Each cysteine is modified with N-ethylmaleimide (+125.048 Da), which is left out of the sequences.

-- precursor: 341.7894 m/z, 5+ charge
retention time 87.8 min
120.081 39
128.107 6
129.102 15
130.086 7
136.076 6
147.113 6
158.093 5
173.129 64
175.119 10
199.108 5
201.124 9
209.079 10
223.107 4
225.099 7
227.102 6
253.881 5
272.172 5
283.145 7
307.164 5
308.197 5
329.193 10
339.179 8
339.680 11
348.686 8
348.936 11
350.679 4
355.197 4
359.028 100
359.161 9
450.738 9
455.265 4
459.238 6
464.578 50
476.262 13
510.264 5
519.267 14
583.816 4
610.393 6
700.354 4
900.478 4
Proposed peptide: LSLPEKHSISHFGPR [near certain]
Elemental formula: C77H121N23O21; Error: -0.1 ppm; Cleavages seen: 10 of 14; Residues the ladder does not order: L1-S2, P4-K6, S8-I9
Peak annotations: 173.129 is a2, 464.578 is y12+++, 120.081 is imm(F), 519.267 is y9++, 476.262 is y4, 329.193 is y3, 175.119 is y1, 201.124 is b2, 450.738 is y8++, 225.099 is int HS, 459.238 is y4-NH3, 227.102 is int PE, 158.093 is y1-NH3, 272.172 is y2, 307.164 is y5++, 510.264 is y9-H2O++, 199.108 is int PE-CO, 355.197 is int PEK, 350.679 is y6++, 700.354 is y6

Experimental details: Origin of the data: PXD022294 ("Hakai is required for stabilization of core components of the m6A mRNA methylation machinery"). The material is from Drosophila melanogaster. Proteins were cut into peptides with trypsin. The instrument in this experiment was Q Exactive Plus; ions were fragmented by HCD.